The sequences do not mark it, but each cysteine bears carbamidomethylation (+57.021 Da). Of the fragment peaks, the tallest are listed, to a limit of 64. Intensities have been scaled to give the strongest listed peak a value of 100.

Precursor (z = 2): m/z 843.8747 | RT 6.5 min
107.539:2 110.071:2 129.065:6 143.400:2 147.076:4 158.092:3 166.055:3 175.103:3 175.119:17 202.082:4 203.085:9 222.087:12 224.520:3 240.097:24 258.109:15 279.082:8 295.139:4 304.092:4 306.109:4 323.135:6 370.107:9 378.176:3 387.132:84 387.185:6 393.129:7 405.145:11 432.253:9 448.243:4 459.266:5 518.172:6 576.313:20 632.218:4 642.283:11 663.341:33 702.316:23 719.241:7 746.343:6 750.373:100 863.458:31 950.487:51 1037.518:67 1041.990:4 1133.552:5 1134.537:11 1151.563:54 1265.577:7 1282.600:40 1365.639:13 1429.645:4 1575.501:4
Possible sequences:
1. EQM[+15.9949]MNSSISSGSGSLR (99%)
Modifications: oxidation on M3
Calculated mass: 1685.7349 Da
Error: -0.0 ppm
Measured neutral mass: 1685.735 Da
Stretches of unproven order: E1-Q2, G11-S12, G13-L15
Assigned peaks: 750.373: y8+, 387.132: b3-H2O+, 1037.518: y11+, 1151.563: y12+, 950.487: y10+, 1282.600: y13+, 663.341: y7+, 863.458: y9+, 240.097: b2-H2O+, 576.313: y6+, 175.119: y1+, 258.109: b2+, 1365.639: y14-CH4SO+, 1134.537: y12-NH3+, 405.145: b3+, 432.253: y4+, 279.082: internal-M[+15.9949]M, 393.129: internal-M[+15.9949]MN, 719.241: b6-H2O+, 1265.577: y13-NH3+, 518.172: b4-H2O+, 1133.552: y12-H2O+, 1429.645: y14+, 632.218: b5-H2O+, 202.082: internal-NS, 158.092: y1-NH3+

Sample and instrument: The proteins underwent trypsin digestion. Note that the instrument was Orbitrap Fusion Lumos.